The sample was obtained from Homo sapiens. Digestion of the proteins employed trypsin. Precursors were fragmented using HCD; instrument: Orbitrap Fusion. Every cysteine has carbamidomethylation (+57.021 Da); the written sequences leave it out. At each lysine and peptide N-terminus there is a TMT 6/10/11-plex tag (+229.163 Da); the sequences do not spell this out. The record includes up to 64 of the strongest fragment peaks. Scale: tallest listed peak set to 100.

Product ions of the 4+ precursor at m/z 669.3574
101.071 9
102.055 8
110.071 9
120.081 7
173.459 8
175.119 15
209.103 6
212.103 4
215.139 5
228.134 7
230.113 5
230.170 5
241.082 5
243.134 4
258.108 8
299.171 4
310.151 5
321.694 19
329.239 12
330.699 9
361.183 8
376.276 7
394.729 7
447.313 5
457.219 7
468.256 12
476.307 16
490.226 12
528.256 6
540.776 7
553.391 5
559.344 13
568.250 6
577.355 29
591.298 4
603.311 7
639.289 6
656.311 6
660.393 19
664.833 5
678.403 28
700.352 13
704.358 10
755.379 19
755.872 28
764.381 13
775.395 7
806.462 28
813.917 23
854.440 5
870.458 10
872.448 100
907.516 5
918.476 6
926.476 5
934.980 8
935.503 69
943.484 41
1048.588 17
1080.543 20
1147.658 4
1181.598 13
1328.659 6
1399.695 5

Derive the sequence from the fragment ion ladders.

With a charge of 4+, the precursor at m/z 669.3574 amounts to 2673.400 Da as a neutral molecule.

y ladder, read from the C-terminal end, beginning with water plus a proton (19.018):
y1 175.119: +156.101 = R
y? 361.183: +186.064 = a gap consistent with W, or A + D, or E + G
y? 490.226: +129.043 = E
y? 603.311: +113.085 = L/I
y? 704.358: +101.047 = T
y? 775.395: +71.037 = A
y? 872.448: +97.053 = P
y? 943.484: +71.036 = A
y? 1080.543: +137.059 = H
y? 1181.598: +101.055 = T
y? 1328.659: +147.061 = F
y? 1399.695: +71.036 = A
Subtract the last y ion from the whole peptide (MH+): 1274.71 = an unread stretch

b fragments, read from the N-terminus, starting with one proton (1.007):
b1 329.239: +328.232 = V with the terminal +229.16
b2 476.307: +147.068 = F
b3 577.355: +101.048 = T
b4 678.403: +101.048 = T
b5 806.462: +128.059 = Q
b6 935.503: +129.041 = E
b7 1048.588: +113.085 = L/I
b8 1147.658: +99.070 = V

The complement of y 1399.695 lies 128.06 from b 1147.658: Q

Sequence with mass gaps: VFTTQELVQAFTHAPATLE<186.064>R. Mass does not tell L from I, so L stands for either.

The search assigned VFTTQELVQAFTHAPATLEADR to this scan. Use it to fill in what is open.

186.064: AD, 186.064 by calculation
The peptide's calculated mass is 2673.397 Da.

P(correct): 0.99
Peak annotations: 175.12 (y1) | 361.18 (y3) | 490.23 (y4) | 603.31 (y5) | 704.36 (y6) | 775.40 (y7) | 872.45 (y8) | 943.48 (y9) | 1080.54 (y10) | 540.78 (y10^2) | 1181.60 (y11) | 591.30 (y11^2) | 1328.66 (y12) | 664.83 (y12^2) | 1399.70 (y13) | 700.35 (y13^2) | 764.38 (y14^2) | 813.92 (y15^2) | 870.46 (y16^2) | 934.98 (y17^2) | 329.24 (b1) | 476.31 (b2) | 577.36 (b3) | 678.40 (b4) | 806.46 (b5) | 935.50 (b6) | 1048.59 (b7) | 1147.66 (b8) | 854.44 (y8-H2O) | 755.38 (y14-H2O^2) | 755.87 (y14-NH3^2) | 559.34 (b3-H2O) | 660.39 (b4-H2O) | 918.48 (b6-NH3) | 209.10 (int. HA) | 212.10 (int. TQ-H2O) | 215.14 (int. TL) | 228.13 (int. VQ) | 230.11 (int. TQ) | 243.13 (int. EL) | 258.11 (int. QE) | 299.17 (int. VQA) | 310.15 (int. THA) | 457.22 (int. AFTH) | 101.07 (immonium Q) | 102.06 (immonium E) | 110.07 (immonium H) | 120.08 (immonium F) | 230.17 (whole tag)